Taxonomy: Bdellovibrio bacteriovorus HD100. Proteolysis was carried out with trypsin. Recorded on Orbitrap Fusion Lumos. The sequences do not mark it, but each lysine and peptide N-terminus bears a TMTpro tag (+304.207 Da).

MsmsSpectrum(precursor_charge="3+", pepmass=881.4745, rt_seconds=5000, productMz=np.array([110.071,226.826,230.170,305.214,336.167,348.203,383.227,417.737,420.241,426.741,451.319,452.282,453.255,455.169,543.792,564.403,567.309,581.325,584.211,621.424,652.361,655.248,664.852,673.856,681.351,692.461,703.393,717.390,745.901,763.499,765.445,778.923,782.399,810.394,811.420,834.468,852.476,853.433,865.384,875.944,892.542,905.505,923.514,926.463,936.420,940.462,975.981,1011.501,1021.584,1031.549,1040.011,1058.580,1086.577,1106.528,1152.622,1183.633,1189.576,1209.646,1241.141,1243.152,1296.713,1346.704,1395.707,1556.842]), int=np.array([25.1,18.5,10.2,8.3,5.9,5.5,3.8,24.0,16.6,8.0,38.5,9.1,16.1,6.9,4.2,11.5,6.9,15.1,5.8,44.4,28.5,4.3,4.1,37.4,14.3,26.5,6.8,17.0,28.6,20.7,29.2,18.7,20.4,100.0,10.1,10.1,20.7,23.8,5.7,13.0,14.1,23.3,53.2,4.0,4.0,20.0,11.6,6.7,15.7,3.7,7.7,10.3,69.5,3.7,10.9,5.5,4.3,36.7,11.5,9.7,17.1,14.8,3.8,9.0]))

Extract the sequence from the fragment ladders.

Neutral mass 2641.402 Da (precursor m/z 881.4745, 3+).

y ladder from the C-terminus, baseline water + proton = 19.018:
y1 451.319: +432.301 = K(+304.21)
y2 564.403: +113.084 = L/I
y3 621.424: +57.021 = G
y4 692.461: +71.037 = A
y5 763.499: +71.038 = A
y6 892.542: +129.043 = E
y7 1021.584: +129.042 = E
y8 1152.622: +131.038 = M
y9 1209.646: +57.024 = G
y10 1346.704: +137.058 = H
y12 1556.842: +210.138 = maybe L/I + P; order not shown
MH+ - last y ion: 1085.57 = a stretch of undetermined residues

b ladder, starting at 1.007 for a proton, read from the N-terminus:
b1 452.282: +451.275 = F with the terminal +304.21
b2 581.325: +129.043 = E
b3 652.361: +71.036 = A
b4 765.445: +113.084 = L/I
b5 852.476: +87.031 = S
b6 923.514: +71.038 = A
b7 1086.577: +163.063 = Y
b8 1183.633: +97.056 = P
b9 1296.713: +113.080 = L/I

matched_peptide = FEAISAYPIHGMEEAAGIK; calculated_mass = 2641.407 Da. Caveat: nothing in these steps tells L from I.

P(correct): 0.99
Assigned peaks: H immonium = 110.071, intact tag = 305.214, PIH internal = 348.203, y1 = 451.319, b1 = 452.282, HGME internal = 455.169, y2 = 564.403, b2 = 581.325, y3 = 621.424, b3 = 652.361, y10-18^2+ = 664.852, y10^2+ = 673.856, y4 = 692.461, b10^2+ = 717.390, b11^2+ = 745.901, y5 = 763.499, b4 = 765.445, y12^2+ = 778.923, b12^2+ = 811.420, b5-18 = 834.468, b5 = 852.476, b13^2+ = 875.944, y6 = 892.542, b6-18 = 905.505, b6 = 923.514, b14^2+ = 940.462, b15^2+ = 975.981, b16^2+ = 1011.501, y7 = 1021.584, y17^2+ = 1031.549, b17^2+ = 1040.011, a7 = 1058.580, b7 = 1086.577, y8 = 1152.622, b8 = 1183.633, y9 = 1209.646, b9 = 1296.713, y10 = 1346.704, y12 = 1556.842